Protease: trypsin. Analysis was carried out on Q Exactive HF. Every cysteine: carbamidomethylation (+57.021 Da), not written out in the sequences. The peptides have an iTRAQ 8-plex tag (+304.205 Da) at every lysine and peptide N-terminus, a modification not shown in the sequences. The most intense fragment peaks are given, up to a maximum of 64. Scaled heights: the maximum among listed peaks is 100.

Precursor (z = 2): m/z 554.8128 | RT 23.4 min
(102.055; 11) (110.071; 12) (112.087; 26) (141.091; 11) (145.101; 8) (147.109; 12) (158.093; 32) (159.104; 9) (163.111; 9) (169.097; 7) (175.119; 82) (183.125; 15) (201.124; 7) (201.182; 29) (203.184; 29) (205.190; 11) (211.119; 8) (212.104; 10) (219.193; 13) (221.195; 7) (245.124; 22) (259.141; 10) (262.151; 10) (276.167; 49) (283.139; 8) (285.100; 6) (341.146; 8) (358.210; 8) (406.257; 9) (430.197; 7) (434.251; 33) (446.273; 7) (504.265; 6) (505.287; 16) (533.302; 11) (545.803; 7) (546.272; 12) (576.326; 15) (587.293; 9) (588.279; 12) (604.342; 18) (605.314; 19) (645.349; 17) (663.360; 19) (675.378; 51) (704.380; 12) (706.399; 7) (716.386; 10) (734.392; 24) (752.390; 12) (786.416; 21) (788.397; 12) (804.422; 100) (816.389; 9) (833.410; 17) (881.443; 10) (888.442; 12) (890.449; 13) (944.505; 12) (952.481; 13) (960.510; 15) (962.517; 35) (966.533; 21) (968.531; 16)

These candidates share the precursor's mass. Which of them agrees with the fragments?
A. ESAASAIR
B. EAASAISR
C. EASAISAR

B = EAASAISR. Count of matched b and y ions: 5 for A, 11 for B and 7 for C.

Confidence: high, 99%
Explained peaks: Imm-E = 102.055 | Imm-R-NH3 = 112.087 | y1-NH3 = 158.093 | y1 = 175.119 | y2-NH3 = 245.124 | y2 = 262.151 | y3-NH3 = 358.210 | a1 = 406.257 | b1 = 434.251 | y4 = 446.273 | b2 = 505.287 | y5 = 533.302 | parent-H2O^2+ = 545.803 | b3 = 576.326 | y6 = 604.342 | b4-H2O = 645.349 | b4 = 663.360 | y7 = 675.378 | a5 = 706.399 | b5-H2O = 716.386 | b5 = 734.392